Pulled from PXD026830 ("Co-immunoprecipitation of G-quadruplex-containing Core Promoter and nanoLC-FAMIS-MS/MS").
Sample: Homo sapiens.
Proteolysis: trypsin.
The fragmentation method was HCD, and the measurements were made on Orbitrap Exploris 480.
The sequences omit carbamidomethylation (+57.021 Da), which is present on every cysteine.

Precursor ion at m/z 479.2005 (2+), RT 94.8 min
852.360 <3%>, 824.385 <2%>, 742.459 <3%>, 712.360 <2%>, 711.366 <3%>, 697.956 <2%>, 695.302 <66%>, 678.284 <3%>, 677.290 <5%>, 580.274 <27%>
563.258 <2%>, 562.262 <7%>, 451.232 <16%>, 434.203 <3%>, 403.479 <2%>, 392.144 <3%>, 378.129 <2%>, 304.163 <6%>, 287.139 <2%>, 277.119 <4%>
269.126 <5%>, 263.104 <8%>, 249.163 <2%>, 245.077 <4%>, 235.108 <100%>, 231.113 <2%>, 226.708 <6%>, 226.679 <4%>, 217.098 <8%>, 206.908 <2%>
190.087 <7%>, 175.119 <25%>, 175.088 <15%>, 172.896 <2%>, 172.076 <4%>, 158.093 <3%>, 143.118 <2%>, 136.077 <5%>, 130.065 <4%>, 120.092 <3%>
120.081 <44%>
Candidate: DFDEFER - 99%
Modified residues: none
Molecular formula: C42H56N10O16
Share of listed intensity explained: 77%
Protein: Splicing factor U2AF 65 kDa subunit (U2AF2, P26368)
Position in protein: 3-9
Taxon: Homo sapiens
Measured neutral mass: 956.386 Da
Peaks accounted for:
852.360 <3%> = ?, 824.385 <2%> = ?, 742.459 <3%> = ?, 712.360 <2%> = ?, 711.366 <3%> = ?, 697.956 <2%> = ?, 695.302 <66%> = y(5), 678.284 <3%> = ?, 677.290 <5%> = y(5)-H2O, 580.274 <27%> = y(4)
563.258 <2%> = ?, 562.262 <7%> = y(4)-H2O, 451.232 <16%> = y(3), 434.203 <3%> = y(3)-NH3, 403.479 <2%> = ?, 392.144 <3%> = internal FDE, 378.129 <2%> = b(3), 304.163 <6%> = y(2), 287.139 <2%> = y(2)-NH3, 277.119 <4%> = internal EF
269.126 <5%> = ?, 263.104 <8%> = b(2), 249.163 <2%> = ?, 245.077 <4%> = internal DE, 235.108 <100%> = a(2), 231.113 <2%> = ?, 226.708 <6%> = ?, 226.679 <4%> = ?, 217.098 <8%> = ?, 206.908 <2%> = ?
190.087 <7%> = ?, 175.119 <25%> = y(1), 175.088 <15%> = ?, 172.896 <2%> = ?, 172.076 <4%> = ?, 158.093 <3%> = y(1)-NH3, 143.118 <2%> = ?, 136.077 <5%> = ?, 130.065 <4%> = ?, 120.092 <3%> = ?
120.081 <44%> = immonium F